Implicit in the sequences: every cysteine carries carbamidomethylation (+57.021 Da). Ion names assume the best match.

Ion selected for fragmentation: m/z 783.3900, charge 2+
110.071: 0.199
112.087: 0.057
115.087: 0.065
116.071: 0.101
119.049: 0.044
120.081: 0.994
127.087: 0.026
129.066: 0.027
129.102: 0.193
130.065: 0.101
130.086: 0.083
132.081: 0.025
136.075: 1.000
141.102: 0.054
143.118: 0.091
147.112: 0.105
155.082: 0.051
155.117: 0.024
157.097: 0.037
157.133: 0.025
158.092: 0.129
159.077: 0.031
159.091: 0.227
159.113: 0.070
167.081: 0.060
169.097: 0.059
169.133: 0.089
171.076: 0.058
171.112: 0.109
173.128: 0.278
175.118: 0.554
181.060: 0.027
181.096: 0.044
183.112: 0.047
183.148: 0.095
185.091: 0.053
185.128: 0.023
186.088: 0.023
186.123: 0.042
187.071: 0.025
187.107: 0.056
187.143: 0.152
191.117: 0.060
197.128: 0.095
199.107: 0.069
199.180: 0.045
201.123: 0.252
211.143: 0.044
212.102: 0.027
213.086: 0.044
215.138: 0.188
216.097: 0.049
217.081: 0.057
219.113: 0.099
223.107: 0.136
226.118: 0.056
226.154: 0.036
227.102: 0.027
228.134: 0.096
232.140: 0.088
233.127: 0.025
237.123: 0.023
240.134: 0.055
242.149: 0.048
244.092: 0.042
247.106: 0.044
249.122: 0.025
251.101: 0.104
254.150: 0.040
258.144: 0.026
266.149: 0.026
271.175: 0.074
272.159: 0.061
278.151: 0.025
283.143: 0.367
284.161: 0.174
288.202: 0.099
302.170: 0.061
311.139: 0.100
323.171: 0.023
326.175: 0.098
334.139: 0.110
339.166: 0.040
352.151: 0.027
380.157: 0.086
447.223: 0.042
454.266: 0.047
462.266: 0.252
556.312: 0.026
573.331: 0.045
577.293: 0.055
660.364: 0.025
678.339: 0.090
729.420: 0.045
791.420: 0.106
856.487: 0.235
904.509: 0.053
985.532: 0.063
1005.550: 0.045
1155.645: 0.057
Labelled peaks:
y1: 175.12
y2: 288.20
y4: 462.27
y5: 577.29
y6: 678.34
y7: 791.42
y8: 904.51
y9: 1005.55
b2: 311.14
y1-NH3: 158.09
y2-NH3: 271.18
b3-H2O: 380.16
a2: 283.14
int SYT-H2O: 334.14
int SYT: 352.15
Imm-R-NH3: 112.09
Imm-F: 120.08
Imm-Y: 136.08
Rank 1: FYSYTLLTDSSIR
Assignment confidence: almost certain
Next best: -
Modifications: none
Calculated mass: 1564.7773 Da
Error: -7.6 ppm
Explained intensity: 42%
From protein: Xaa-Pro aminopeptidase 2 (XPNPEP2, O43895)
Neutral mass: 1564.765 Da
Order taken from the database: F1-Y2, S3-Y4

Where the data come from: The material is from Homo sapiens. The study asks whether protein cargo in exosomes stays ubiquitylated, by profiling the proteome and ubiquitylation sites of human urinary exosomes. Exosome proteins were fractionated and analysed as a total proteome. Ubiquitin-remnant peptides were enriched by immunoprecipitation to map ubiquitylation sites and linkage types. Experimental condition: material: urinary exosomes. Spectra were acquired by HCD fragmentation.